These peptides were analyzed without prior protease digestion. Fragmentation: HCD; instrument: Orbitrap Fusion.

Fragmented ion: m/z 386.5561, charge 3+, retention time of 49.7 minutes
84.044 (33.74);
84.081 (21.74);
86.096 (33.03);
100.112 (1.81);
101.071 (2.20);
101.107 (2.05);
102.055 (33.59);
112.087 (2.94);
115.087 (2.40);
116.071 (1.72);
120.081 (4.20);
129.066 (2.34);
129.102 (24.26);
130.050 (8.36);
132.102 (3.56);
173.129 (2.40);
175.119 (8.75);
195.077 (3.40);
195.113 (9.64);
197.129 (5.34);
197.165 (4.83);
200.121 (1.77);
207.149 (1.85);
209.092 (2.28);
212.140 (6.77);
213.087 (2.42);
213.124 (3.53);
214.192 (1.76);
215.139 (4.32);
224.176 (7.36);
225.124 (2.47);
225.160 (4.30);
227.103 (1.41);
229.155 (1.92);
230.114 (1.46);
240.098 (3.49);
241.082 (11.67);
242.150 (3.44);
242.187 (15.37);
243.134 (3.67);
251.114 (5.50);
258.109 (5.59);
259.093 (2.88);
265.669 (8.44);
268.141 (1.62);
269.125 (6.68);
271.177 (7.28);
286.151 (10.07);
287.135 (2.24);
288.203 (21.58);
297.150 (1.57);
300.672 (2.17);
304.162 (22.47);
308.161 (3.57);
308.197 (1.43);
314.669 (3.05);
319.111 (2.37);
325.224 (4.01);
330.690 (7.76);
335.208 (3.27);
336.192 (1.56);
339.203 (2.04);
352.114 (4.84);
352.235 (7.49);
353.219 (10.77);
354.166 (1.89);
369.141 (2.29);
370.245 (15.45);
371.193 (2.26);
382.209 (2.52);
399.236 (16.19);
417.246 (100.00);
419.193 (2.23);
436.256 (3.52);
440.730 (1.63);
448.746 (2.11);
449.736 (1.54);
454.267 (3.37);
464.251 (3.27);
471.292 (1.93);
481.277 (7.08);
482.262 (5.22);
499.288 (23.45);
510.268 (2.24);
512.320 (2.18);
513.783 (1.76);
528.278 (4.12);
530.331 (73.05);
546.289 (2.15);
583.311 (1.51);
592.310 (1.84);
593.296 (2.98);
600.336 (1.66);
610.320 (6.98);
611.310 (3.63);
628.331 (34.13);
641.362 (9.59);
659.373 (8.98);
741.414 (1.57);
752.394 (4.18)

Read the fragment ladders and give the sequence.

For the precursor at m/z 386.5561 in charge state 3+, the neutral mass is 1156.646 Da.

Take water plus a proton (19.018) as the start and read the y series from the C-terminus:
y1 132.102: +113.084 = L/I
y2 288.203: +156.101 = R
y3 417.246: +129.043 = E
y4 530.331: +113.085 = L/I
y5 659.373: +129.042 = E
MH+ exceeds the last y ion by 498.28, corresponding to an unresolved gap

b ions read from the N-terminal end; the starting point is a proton (1.007):
b2 242.187: +241.180 = a gap (could be K + L/I, in either order)
b3 370.245: +128.058 = Q
b4 499.288: +129.043 = E
b5 628.331: +129.043 = E
b6 741.414: +113.083 = L/I
How far from the last b ion to MH+ minus water? 398.23 = an unresolved gap

Combined: {241.180}QEELERL. These steps give only the mass of each gap. I and L are not distinguished.

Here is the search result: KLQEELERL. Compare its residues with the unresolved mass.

KL weighs 241.179, for the gap of 241.180.
Its calculated mass is 1156.645 Da, and the precursor gives 1156.646.

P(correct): 0.99
Explained peaks: {"imm(E-H2O)": 84.044, "imm(K-NH3)": 84.081, "imm(L/I)": 86.096, "imm(Q)": 101.071, "a1": 101.107, "imm(E)": 102.055, "imm(R-NH3)": 112.087, "y1": 132.102, "y3-H2O++": 200.121, "a2": 214.192, "int. EL-CO": 215.139, "b2-H2O": 224.176, "int. EL-H2O": 225.124, "b2-NH3": 225.160, "int. QE-CO": 230.114, "int. QE-H2O": 240.098, "int. EE-H2O": 241.082, "int. LQ": 242.150, "b2": 242.187, "int. EL": 243.134, "int. QE": 258.109, "int. EE": 259.093, "y4++": 265.669, "int. ER-H2O": 268.141, "y2-NH3": 271.177, "int. ER": 286.151, "y2": 288.203, "b5++": 314.669, "b3-H2O": 352.235, "b3-NH3": 353.219, "b3": 370.245, "int. LQE": 371.193, "y3-H2O": 399.236, "y3": 417.246, "y7-H2O++": 449.736, "a4": 471.292, "b4-H2O": 481.277, "b4-NH3": 482.262, "b4": 499.288, "y4-H2O": 512.320, "b8++": 513.783, "int. ELER": 528.278, "y4": 530.331, "a5": 600.336, "b5-H2O": 610.320, "b5-NH3": 611.310, "b5": 628.331, "y5-H2O": 641.362, "y5": 659.373, "b6": 741.414}